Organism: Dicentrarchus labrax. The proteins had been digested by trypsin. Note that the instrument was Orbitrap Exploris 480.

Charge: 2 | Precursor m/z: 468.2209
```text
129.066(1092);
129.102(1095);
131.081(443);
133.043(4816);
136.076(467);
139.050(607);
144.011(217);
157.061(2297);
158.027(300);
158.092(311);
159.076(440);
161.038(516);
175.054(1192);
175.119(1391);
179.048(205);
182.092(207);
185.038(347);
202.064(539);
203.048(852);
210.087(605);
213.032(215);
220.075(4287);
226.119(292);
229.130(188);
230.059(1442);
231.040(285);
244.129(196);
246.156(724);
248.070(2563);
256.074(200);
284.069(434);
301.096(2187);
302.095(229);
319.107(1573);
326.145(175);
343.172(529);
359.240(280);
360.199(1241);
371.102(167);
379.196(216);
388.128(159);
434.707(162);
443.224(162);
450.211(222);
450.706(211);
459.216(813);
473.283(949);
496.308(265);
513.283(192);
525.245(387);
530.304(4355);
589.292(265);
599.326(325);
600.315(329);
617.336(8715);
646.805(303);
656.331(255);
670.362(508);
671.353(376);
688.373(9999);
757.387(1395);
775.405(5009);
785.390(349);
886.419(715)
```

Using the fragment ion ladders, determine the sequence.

The precursor sits at m/z 468.2209 with charge 2+, so the neutral mass is 934.427 Da.

y ladder, read from the C-terminal end, beginning with water plus a proton (19.018):
y1 175.119: +156.101 = R
y2 246.156: +71.037 = A
y3 360.199: +114.043 = N
y4 473.283: +113.084 = L/I
y5 530.304: +57.021 = G
y6 617.336: +87.032 = S
y7 688.373: +71.037 = A
y8 775.405: +87.032 = S
Last y ion to whole peptide (MH+): 160.03 = C(+57.02)

The b series is read from the N-terminus and starts from a proton (1.007):
b2 248.070: +247.063 = a gap (could be C(+57.02) + S, in either order)
b3 319.107: +71.037 = A

Match: C[+57.0215]SASGLNAR, calculated mass 934.429 Da. The mass differences alone cannot distinguish L from I.

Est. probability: 99%
Fragment matches:
ion	m/z
internal SA-CO	131.081
a1	133.043
y1-NH3	158.092
internal SA	159.076
y1	175.119
a2	220.075
y2-NH3	229.130
b2-H2O	230.059
y2	246.156
b2	248.070
b3-H2O	301.096
b3	319.107
y3-NH3	343.172
y3	360.199
b4-H2O	388.128
precursor-H2O++	459.216
y4	473.283
y5	530.304
y6-H2O	599.326
y6-NH3	600.315
y6	617.336
y7-H2O	670.362
y7-NH3	671.353
y7	688.373
y8	775.405